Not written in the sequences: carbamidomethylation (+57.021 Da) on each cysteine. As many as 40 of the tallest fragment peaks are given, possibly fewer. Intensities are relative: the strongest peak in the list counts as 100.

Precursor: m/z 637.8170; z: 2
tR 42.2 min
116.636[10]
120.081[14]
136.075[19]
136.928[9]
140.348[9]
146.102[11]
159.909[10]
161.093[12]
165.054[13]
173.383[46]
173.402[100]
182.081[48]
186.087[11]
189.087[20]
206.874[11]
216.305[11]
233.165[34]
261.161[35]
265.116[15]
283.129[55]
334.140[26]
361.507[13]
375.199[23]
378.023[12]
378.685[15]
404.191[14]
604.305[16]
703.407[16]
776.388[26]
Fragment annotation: [(182.081, "y(1) +Y"), (283.129, "y(2) +T"), (261.161, "b(2) +FL"), (375.199, "b(3) +N"), (604.305, "b(6) +AAS"), (265.116, "y(2)-H2O"), (233.165, "a(2)"), (120.081, "imm F"), (136.075, "imm Y")]
Peptide candidates:
- FLNAASTSLSTY | 0.85
Molecular formula: C57H87N13O20; Calculated mass: 1273.6190 Da; Intensity explained: 40%; Bonds covered: 5 of 11; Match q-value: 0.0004; Source protein: Oligopeptide-binding protein AppA (appA1, A0A0D8FR19); Peptide ends: one end was not made by the enzyme

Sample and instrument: Sample origin: Ferrimicrobium acidiphilum DSM 19497. The proteins underwent trypsin digestion. Precursors were fragmented using HCD; instrument: Orbitrap Fusion.